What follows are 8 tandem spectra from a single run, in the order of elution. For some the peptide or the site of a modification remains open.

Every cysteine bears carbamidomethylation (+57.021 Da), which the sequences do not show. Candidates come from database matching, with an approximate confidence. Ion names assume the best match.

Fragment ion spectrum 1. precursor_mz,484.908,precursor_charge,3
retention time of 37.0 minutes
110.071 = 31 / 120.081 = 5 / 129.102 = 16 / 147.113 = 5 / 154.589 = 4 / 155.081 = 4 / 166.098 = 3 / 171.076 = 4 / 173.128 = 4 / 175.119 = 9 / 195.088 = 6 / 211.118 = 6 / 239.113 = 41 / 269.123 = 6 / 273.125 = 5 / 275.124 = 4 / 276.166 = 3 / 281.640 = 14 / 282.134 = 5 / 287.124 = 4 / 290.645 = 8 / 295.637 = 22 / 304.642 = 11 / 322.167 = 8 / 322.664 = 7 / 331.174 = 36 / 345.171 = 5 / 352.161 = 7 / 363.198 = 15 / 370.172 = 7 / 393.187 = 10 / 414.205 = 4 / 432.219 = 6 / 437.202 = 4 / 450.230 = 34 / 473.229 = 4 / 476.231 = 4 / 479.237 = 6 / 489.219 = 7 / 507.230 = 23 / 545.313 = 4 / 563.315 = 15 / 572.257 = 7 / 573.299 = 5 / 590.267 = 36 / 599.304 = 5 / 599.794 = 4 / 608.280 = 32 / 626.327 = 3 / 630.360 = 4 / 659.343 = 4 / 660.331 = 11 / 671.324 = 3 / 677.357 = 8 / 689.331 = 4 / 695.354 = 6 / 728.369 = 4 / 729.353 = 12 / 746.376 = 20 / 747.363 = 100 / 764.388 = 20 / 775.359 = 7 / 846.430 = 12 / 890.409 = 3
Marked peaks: 175.119 (y1); 276.166 (y2); 363.198 (y3); 450.230 (y4); 563.315 (y5); 677.357 (y6); 764.388 (y7); 239.113 (b2); 393.187 (b4); 507.230 (b5); 590.267 (b6); 295.637 (b6^2+); 689.331 (b7); 345.171 (b7^2+); 890.409 (b9); 432.219 (y4-H2O); 659.343 (y6-H2O); 660.331 (y6-NH3); 746.376 (y7-H2O); 747.363 (y7-NH3); 846.430 (y8-NH3); 489.219 (b5-H2O); 572.257 (b6-H2O); 287.124 (b6-NH3^2+); 671.324 (b7-H2O); 211.118 (a2); 479.237 (p-NH3^3+); 155.081 (internal PG); 269.123 (internal PGN); 352.161 (internal PGNT[Dehydrated]); 370.172 (internal TPGN); 110.071 (immonium H)
Suggested sequence: HTPGNT[Dehydrated]VSNLSSTR (strong); else HTPGNTVS[Dehydrated]NLSSTR (very weak)
Localization is not certain.

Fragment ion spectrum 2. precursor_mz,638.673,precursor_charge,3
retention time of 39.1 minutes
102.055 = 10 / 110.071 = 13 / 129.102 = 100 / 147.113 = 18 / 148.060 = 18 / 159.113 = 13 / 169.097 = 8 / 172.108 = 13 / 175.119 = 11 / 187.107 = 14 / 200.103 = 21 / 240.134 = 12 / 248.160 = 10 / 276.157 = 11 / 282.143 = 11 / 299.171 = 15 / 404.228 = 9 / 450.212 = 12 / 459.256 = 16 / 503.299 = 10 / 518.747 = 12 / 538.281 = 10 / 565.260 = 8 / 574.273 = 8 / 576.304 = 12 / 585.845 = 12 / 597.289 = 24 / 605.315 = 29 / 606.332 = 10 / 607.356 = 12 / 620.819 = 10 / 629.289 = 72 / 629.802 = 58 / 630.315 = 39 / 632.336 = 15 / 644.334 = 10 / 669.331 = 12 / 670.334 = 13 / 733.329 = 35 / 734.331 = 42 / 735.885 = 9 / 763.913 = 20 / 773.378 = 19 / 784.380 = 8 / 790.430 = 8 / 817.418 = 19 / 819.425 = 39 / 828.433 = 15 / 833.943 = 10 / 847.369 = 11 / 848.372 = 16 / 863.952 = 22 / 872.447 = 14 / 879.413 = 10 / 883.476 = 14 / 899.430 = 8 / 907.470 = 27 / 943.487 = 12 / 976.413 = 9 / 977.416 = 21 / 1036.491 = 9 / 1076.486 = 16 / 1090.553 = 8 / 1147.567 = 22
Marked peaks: 148.060 (y1); 276.157 (y2); 670.334 (y6); 763.913 (y14^2+); 828.433 (y15^2+); 863.952 (y16^2+); 576.304 (y16^3+); 907.470 (y17^2+); 605.315 (y17^3+); 187.107 (b2); 819.425 (b16^2+); 883.476 (b17^2+); 169.097 (b2-H2O); 240.134 (b3-H2O); 159.113 (a2); 632.336 (p-H2O^3+); 102.055 (immonium E)
Suggested sequence: VSAEGTKVSVERPEPAKE as its M+1 isotope (strong)

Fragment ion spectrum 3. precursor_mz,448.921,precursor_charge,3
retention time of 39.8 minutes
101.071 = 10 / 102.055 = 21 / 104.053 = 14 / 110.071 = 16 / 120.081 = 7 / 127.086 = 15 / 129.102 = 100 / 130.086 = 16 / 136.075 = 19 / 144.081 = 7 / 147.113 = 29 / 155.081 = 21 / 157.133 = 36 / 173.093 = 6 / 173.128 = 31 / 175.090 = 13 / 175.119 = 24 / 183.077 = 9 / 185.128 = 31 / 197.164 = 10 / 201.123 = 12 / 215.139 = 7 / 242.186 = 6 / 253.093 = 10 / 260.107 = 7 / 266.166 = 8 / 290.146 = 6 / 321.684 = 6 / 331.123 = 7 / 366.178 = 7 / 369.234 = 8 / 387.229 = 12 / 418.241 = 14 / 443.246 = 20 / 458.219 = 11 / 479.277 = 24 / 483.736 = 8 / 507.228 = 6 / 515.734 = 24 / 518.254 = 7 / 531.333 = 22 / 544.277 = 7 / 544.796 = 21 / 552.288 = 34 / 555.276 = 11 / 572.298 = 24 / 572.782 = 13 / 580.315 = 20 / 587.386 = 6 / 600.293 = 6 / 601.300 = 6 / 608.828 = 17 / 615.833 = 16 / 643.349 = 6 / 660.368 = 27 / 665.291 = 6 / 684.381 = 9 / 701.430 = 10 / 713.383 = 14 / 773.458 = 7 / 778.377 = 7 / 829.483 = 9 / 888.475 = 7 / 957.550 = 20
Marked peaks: 147.113 (y1); 266.166 (y5^2+); 552.288 (y10^2+); 608.828 (y11^2+); 242.186 (b2); 443.246 (b8^2+); 129.102 (y1-H2O); 130.086 (y1-NH3); 102.055 (immonium E)
Suggested sequence: KLTEENVAEALK (very weak); else SIEELIRTLDR (very weak)
Another sequence also explains some of the peaks.

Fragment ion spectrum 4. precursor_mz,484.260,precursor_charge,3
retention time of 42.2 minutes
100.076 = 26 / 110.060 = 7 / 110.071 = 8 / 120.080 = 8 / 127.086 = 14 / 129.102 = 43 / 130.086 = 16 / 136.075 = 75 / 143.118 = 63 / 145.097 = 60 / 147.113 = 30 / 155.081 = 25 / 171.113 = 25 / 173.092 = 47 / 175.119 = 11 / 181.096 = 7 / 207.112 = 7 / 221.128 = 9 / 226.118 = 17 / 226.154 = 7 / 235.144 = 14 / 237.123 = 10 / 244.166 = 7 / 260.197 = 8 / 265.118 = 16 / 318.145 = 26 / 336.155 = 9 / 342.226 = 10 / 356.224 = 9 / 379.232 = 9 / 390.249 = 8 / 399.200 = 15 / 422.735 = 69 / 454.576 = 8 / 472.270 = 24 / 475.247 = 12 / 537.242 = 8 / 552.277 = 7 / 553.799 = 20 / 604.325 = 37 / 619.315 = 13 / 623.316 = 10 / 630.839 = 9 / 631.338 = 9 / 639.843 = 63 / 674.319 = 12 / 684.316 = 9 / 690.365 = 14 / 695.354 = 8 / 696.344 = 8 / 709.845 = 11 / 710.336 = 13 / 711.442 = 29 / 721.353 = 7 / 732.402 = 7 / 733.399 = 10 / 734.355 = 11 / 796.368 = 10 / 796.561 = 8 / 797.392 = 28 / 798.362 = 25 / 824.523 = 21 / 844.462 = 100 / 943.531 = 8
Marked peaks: 147.113 (y1); 260.197 (y2); 604.325 (y5); 226.118 (b2); 129.102 (y1-H2O); 130.086 (y1-NH3); 472.270 (y4-H2O); 733.399 (y6-H2O); 943.531 (y8-H2O); 553.799 (y9-H2O^2+); 155.081 (b3-H2O^2+); 537.242 (b9-NH3^2+); 120.080 (immonium F); 136.075 (immonium Y)
Suggested sequence: KD[Dehydrated]TYPIFNETLK (very weak); else KDTYPIFNET[Dehydrated]LK (very weak); else KDT[Dehydrated]YPIFNETLK (very weak); else KDTYPIFNE[Dehydrated]TLK (very weak)
Localization is not certain.

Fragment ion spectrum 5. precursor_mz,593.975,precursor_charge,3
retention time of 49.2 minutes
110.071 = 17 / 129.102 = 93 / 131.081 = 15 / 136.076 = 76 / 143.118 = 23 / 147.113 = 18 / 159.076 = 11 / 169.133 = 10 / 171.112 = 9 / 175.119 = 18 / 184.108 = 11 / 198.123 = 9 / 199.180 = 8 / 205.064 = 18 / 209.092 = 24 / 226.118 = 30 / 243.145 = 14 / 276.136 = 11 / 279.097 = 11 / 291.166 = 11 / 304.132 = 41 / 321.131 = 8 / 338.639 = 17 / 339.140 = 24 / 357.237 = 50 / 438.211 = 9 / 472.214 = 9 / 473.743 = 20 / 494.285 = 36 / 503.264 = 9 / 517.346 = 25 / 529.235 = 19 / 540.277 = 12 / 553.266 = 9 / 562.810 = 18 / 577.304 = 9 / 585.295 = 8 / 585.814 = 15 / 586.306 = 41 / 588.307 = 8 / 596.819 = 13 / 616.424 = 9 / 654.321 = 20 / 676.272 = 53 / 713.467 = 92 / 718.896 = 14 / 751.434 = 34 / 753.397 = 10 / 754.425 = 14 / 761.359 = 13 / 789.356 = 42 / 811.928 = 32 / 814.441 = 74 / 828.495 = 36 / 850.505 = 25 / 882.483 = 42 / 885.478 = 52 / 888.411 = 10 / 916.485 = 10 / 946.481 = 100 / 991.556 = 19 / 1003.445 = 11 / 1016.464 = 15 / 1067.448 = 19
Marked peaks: 175.119 (y1); 517.346 (y4); 713.467 (y6); 357.237 (y6^2+); 828.495 (y7); 991.556 (y8); 472.214 (b4); 529.235 (b5); 676.272 (b6); 338.639 (b6^2+); 789.356 (b7); 1067.448 (b9); 1003.445 (b9-CH4SO); 761.359 (a7); 136.076 (immonium Y)
Suggested sequence: RAEN[Deamidated]GM[Oxidation]IYDPVTIKR (strong)

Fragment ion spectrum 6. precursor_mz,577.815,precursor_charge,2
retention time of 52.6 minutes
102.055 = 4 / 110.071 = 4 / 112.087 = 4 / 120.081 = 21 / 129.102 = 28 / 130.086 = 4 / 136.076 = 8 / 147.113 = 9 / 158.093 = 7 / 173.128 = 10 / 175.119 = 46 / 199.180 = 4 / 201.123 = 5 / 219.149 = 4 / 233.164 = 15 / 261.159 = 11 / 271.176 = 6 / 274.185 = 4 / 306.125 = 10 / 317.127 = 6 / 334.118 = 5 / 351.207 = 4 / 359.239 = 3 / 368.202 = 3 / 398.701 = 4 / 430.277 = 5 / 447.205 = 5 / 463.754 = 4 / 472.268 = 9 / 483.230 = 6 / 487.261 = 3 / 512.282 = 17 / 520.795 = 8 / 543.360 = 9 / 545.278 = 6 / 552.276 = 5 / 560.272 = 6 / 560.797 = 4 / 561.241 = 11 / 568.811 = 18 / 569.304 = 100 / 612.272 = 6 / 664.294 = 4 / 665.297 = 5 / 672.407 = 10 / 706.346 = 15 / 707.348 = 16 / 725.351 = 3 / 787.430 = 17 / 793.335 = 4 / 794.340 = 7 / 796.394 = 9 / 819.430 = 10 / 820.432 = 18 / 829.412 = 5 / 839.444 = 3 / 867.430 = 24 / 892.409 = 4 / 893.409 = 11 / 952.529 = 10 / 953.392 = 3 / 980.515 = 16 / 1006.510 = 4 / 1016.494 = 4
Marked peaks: 175.119 (y1); 359.239 (y3); 430.277 (y4); 543.360 (y5); 672.407 (y6); 787.430 (y7); 472.268 (y8^2+); 520.795 (y9^2+); 368.202 (b3); 483.230 (b4); 612.272 (b5); 725.351 (b6); 796.394 (b7); 398.701 (b7^2+); 867.430 (b8); 980.515 (b9); 158.093 (y1-NH3); 271.176 (y2-NH3); 463.754 (y8-NH3^2+); 512.282 (y9-NH3^2+); 707.348 (b6-H2O); 568.811 (p-H2O^2+); 569.304 (p-NH3^2+); 102.055 (immonium E); 112.087 (immonium R-NH3)
Suggested sequence: NPRDELAAIR (very strong)

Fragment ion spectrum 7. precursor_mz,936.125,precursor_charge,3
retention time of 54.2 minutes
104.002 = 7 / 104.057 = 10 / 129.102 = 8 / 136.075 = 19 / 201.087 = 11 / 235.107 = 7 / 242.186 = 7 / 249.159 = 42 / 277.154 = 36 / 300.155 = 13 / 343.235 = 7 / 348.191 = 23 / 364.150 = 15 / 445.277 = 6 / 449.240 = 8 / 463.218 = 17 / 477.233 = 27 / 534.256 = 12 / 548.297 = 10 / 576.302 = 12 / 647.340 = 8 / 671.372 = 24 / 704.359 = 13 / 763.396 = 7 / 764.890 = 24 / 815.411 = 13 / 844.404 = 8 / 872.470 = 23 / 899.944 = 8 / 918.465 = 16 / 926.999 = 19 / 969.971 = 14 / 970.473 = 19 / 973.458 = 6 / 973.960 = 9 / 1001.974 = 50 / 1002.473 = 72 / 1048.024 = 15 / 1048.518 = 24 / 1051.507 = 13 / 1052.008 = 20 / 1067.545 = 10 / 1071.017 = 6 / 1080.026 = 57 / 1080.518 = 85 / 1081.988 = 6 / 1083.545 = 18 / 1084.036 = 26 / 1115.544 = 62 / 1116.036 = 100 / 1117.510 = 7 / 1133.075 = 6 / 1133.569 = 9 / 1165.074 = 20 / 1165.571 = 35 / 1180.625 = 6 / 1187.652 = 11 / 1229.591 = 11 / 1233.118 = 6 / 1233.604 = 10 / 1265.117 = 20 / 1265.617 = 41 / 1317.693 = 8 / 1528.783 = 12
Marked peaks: 445.277 (y5); 671.372 (y7); 1067.545 (y11); 1180.625 (y12); 1317.693 (y13); 763.396 (y15^2+); 899.944 (y18^2+); 973.458 (y19^2+); 1001.974 (y20^2+); 1051.507 (y21^2+); 1080.026 (y22^2+); 1115.544 (y23^2+); 1165.074 (y24^2+); 1229.591 (y25^2+); 1265.117 (y26^2+); 277.154 (b2); 348.191 (b3); 477.233 (b4); 576.302 (b5); 647.340 (b6); 704.359 (b7); 129.102 (y1-H2O); 969.971 (y20-CH4SO^2+); 1048.024 (y22-CH4SO^2+); 1071.017 (y22-H2O^2+); 1133.075 (y24-CH4SO^2+); 1233.118 (y26-CH4SO^2+); 249.159 (a2); 449.240 (a4); 201.087 (internal AE); 235.107 (internal YA); 300.155 (internal AEV); 364.150 (internal YAE); 463.218 (internal YAEV); 136.075 (immonium Y); 970.473 (y20-CH4SO^2+ M+1); 973.960 (y19^2+ M+1); 1002.473 (y20^2+ M+1); 1048.518 (y22-CH4SO^2+ M+1); 1052.008 (y21^2+ M+1); 1116.036 (y23^2+ M+1); 1133.569 (y24-CH4SO^2+ M+1); 1165.571 (y24^2+ M+1); 1265.617 (y26^2+ M+1)
Suggested sequence: IYAEVAGVGM[Oxidation]SADAHHLTASHPEGLGAK as its M+1 isotope (very strong)

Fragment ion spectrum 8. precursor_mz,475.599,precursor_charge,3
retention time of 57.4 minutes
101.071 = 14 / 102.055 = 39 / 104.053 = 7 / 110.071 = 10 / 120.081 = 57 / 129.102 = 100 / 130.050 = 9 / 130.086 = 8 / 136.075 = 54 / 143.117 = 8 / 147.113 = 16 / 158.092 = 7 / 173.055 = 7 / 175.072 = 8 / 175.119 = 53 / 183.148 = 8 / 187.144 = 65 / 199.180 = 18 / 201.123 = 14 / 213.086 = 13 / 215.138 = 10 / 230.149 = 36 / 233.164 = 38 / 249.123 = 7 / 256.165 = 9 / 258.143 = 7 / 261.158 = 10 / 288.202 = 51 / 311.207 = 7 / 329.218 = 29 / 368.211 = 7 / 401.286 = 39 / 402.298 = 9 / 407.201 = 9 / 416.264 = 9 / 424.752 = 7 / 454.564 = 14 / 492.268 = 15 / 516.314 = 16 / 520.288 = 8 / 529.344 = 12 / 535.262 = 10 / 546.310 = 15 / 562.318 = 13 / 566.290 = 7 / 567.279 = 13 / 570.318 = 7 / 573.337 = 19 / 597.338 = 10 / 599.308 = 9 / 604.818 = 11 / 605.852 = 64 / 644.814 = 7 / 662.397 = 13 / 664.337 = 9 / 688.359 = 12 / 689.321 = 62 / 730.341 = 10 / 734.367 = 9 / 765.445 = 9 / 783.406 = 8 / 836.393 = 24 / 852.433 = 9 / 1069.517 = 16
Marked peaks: 147.113 (y1); 567.279 (y4); 730.341 (y5); 1069.517 (y8); 535.262 (y8^2+); 599.308 (y9^2+); 129.102 (y1-H2O); 130.086 (y1-NH3); 258.143 (y2-NH3); 199.180 (a2); 101.071 (immonium Q); 102.055 (immonium E); 136.075 (immonium Y)
Suggested sequence: LLKPLEYYEQK as its M+1 isotope (strong)

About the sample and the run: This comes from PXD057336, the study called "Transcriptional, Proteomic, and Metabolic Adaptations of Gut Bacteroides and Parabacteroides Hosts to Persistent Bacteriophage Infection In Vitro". The study asks how gut Bacteroides and Parabacteroides hosts adapt to persistent phage infection (crAss-like and other phages), allowing phage and host to coexist. Four phage-host pairs were serially co-cultured with phage, or without phage as controls, for 5 days in FAB medium, with 4 biological replicates each. Cell pellets and culture supernatants were collected at mid-log phase on day 5 for proteomics. For digestion, trypsin was used. Instrument = Orbitrap Exploris 480; fragmentation = HCD.